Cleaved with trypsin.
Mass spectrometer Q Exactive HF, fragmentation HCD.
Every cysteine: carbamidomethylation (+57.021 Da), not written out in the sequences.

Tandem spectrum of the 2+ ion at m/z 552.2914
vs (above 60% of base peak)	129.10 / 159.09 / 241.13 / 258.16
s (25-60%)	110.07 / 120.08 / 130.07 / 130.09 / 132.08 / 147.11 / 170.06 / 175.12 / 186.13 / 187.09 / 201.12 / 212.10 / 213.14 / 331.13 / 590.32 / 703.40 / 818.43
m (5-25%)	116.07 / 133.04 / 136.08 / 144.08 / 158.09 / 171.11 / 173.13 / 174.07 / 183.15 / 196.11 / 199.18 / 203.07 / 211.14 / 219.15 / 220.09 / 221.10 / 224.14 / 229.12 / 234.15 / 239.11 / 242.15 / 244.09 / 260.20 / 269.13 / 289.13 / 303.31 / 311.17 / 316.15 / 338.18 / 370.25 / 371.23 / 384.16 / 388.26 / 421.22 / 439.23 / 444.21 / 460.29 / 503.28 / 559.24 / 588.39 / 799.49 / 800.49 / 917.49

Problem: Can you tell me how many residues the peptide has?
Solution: A total of 9 residues.

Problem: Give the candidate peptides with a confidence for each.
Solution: WVDISDQLK 0.99

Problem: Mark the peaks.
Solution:
Imm-W 159.09
a2 258.16
y1-H2O 129.10
y7 818.43
y1 147.11
int. SDQ 331.13
y5 590.32
y1-NH3 130.09
y6 703.40
y3-NH3 371.23
y3-H2O 370.25
y4 503.28
y2 260.20
y8 917.49
y3 388.26
int. ISDQ 444.21
int. DIS 316.15